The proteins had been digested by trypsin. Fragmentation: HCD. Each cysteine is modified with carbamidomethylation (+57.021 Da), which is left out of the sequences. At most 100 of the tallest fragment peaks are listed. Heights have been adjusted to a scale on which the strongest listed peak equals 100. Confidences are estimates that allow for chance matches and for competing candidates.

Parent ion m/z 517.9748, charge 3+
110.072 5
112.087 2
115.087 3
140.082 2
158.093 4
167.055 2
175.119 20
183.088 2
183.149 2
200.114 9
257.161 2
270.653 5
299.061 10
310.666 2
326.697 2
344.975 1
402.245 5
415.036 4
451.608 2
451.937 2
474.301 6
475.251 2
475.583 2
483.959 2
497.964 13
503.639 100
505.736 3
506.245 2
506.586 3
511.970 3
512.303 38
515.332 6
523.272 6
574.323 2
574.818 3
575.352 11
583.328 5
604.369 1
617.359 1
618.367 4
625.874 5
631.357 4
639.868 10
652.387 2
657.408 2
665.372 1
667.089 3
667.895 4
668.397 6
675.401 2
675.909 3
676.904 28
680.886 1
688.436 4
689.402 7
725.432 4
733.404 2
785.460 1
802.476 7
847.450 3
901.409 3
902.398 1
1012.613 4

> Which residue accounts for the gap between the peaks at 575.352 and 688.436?
A gap of 113.084 fits leucine or isoleucine (L/I), residue mass 113.084.

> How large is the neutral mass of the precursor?
1550.903 Da. Working: subtract the proton mass 1.00728 from the m/z, then multiply by 3.

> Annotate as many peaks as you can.
175.119 y1+, 474.301 y4+, 575.352 y5+, 688.436 y6+, 802.476 y7+, 1012.613 y9+, 676.904 y12++, 451.608 y12+++, 200.114 b1+, 270.653 b4++, 583.328 b10++, 639.868 b11++, 689.402 b12++, 158.093 y1-NH3+, 257.161 y2-NH3+, 667.895 y12-H2O++, 668.397 y12-NH3++, 140.082 b2-H2O++, 523.272 b4-NH3+, 310.666 b5-NH3++, 733.404 b6-NH3+, 847.450 b7-NH3+, 574.323 b10-H2O++, 574.818 b10-NH3++, 631.357 b11-NH3++, 680.886 b12-NH3++, 511.970 precursor-H2O+++, 512.303 precursor-NH3+++, 665.372 int. PSRPIN, 112.087 imm. R-NH3

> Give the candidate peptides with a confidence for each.
[+43.0058]-RPSRPINITSLVR
How sure: 0.99